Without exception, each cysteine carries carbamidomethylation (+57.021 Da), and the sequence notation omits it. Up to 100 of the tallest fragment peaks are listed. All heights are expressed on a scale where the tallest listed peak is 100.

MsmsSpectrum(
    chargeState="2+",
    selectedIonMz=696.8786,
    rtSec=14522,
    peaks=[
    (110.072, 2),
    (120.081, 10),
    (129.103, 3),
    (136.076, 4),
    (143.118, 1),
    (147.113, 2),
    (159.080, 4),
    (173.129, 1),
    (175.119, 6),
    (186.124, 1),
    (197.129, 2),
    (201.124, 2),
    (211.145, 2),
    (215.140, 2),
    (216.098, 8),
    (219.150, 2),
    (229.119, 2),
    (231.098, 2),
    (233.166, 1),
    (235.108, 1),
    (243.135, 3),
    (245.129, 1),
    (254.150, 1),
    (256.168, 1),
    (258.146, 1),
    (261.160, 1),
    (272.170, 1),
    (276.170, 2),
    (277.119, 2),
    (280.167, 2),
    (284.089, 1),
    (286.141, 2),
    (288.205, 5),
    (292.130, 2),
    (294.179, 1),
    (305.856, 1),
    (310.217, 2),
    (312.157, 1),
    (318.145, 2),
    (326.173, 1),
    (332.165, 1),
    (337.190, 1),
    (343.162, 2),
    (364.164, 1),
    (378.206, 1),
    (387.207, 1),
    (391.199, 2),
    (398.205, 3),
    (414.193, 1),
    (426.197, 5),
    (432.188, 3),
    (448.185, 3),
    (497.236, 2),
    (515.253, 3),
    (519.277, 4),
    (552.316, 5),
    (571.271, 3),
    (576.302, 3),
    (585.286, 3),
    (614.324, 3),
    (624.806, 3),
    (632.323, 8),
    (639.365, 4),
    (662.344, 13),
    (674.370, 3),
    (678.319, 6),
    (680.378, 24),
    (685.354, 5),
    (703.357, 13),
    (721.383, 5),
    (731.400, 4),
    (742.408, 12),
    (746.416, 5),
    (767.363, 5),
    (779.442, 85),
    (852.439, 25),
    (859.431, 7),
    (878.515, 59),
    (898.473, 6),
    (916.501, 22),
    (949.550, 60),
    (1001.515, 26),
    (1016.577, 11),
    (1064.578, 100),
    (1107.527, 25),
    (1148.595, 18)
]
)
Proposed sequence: TGGLN(+0.98)AVVQYLTR - very high
Mods: deamidation on N5
Formula: C61H101N17O20
Calculated mass: 1391.7409 Da
Mass error: +1.3 ppm
Bonds covered: 9 of 12
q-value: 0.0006
Neutral mass: 1391.743 Da
Order taken from the database: T1-G3, Y10-L11
Peak annotations:
175.119	y1
276.170	y2
552.316	y4
680.378	y5
779.442	y6
878.515	y7
949.550	y8
1064.578	y9
216.098	b3
515.253	b6
614.324	b7
426.197	b5-H2O
497.236	b6-H2O
197.129	int LT-H2O
201.124	int LN(+0.98)-CO
215.140	int LT
229.119	int LN(+0.98)
286.141	int GLN(+0.98)
292.130	int QY
343.162	int GGLN(+0.98)
378.206	int YLT
391.199	int VQY
136.076	immonium Y

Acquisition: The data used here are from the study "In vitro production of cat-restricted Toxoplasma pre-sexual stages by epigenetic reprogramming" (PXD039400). Species listed for the study: Homo sapiens and Toxoplasma gondii RH. Experimental condition: strain: RH AP2XII-1 mAID / AP2XI-2 mAID; material: infected human foreskin fibroblast cells; genotype: AP2XII-1 and AP2XI-2 conditional double knockdown (auxin-inducible degron); treatment: indole-3-acetic acid (AP2 depletion); time: 48 h; medium: DMEM with 10% fetal bovine serum. The protein sample was treated with trypsin for digestion. The instrument in this experiment was Q Exactive HF.